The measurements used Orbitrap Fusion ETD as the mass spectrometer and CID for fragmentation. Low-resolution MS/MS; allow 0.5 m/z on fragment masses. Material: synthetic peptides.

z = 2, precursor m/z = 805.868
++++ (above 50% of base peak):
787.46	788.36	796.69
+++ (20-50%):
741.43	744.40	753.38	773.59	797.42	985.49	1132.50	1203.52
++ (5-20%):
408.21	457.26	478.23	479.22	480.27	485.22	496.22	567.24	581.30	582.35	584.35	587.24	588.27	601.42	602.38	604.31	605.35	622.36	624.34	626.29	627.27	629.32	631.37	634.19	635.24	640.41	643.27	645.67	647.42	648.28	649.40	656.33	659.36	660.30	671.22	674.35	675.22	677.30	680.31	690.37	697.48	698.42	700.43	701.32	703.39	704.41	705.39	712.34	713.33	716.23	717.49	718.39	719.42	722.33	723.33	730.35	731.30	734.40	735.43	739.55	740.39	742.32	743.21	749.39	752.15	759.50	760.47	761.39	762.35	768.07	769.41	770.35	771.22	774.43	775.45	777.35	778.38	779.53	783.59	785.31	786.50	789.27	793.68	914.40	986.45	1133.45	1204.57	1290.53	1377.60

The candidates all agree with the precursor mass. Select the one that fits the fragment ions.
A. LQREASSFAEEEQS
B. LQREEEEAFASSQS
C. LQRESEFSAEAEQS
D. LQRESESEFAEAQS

Option B, LQREEEEAFASSQS. b and y ion matches: 5 for A, 18 for B, 6 for C and 5 for D.

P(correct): 99%
Matched peaks: 408.21 -> y4; 479.22 -> y5; 602.38 -> b10^2+; 626.29 -> y6; 656.33 -> b5; 680.31 -> y7-17; 749.39 -> y13^2+; 753.38 -> b13^2+; 785.31 -> b6; 786.50 -> b6 iso1; 796.69 -> parent-18^2+; 914.40 -> b7; 985.49 -> b8; 986.45 -> b8 iso1; 1132.50 -> b9; 1133.45 -> b9 iso1; 1203.52 -> b10; 1204.57 -> b10 iso1; 1290.53 -> b11; 1377.60 -> b12